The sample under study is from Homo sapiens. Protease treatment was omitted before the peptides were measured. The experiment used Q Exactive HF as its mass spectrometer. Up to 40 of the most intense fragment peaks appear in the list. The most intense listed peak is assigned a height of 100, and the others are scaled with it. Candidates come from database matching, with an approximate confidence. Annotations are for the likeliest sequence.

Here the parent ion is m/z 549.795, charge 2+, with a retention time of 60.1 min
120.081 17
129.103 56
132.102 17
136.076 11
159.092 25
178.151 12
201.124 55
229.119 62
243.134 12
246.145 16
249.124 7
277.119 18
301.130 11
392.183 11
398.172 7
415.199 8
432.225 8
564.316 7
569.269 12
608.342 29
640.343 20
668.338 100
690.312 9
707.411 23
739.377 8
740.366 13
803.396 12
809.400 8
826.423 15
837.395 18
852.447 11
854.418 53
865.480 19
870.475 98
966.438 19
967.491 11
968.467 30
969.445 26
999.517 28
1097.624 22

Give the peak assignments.
132.102 [y1] | 246.145 [y2] | 608.342 [y5] | 707.411 [y6] | 870.475 [y7] | 999.517 [y8] | 229.119 [b2] | 392.183 [b3] | 967.491 [b8] | 201.124 [a2] | 120.081 [F immonium] | 136.076 [Y immonium]

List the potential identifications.
#1 VEYVKSFNI	0.99